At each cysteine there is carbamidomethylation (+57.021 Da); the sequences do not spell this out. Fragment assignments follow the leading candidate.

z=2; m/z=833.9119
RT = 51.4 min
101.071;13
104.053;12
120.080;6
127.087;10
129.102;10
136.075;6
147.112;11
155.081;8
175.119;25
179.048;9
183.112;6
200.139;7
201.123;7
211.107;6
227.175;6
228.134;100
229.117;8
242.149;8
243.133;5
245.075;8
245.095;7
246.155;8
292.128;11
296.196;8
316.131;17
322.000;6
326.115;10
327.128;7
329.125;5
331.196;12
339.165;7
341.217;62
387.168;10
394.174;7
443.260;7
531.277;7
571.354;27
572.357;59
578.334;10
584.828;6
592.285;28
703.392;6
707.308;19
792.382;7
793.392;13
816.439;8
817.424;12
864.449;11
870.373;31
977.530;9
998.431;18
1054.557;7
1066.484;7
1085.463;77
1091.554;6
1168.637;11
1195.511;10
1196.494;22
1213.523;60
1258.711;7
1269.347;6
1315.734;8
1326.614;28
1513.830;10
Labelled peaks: 175.12 [y1 +R], 246.16 [y2 +A], 592.29 [y5 +SCV], 707.31 [y6 +D], 870.37 [y7 +Y], 998.43 [y8 +Q], 1085.46 [y9 +S], 1213.52 [y10 +Q], 1326.61 [y11 +L], 228.13 [b2 +LN], 341.22 [b3 +L], 1195.51 [y10-H2O], 1196.49 [y10-NH3], 211.11 [b2-NH3], 200.14 [a2], 227.18 [int(LL)], 242.15 [int(LQ)], 292.13 [int(QY)], 101.07 [immonium Q], 136.08 [immonium Y]
Potential peptides:
1) LNLLQSQYDSCVAR | almost certain, 99%
Chemical formula: C70H115N21O24S
Theoretical neutral mass: 1665.8145 Da
Precursor mass error: -3.1 ppm
Explained intensity: 56%
Backbone bonds with an ion: 10 of 13
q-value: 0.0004
Precursor neutral mass: 1665.809 Da
Likely also present: GPPTGPALIYQPTTVR, charge 2, m/z 834.46; its peaks: 155.08 [b2], 864.45 [y7], 1258.71 [y11], 1315.73 [y12], 1513.83 [y14]

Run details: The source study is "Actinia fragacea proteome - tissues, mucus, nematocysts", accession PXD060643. Source organism: Actinia fragacea. The proteins were cleaved with trypsin. Instrument of acquisition: Q Exactive HF.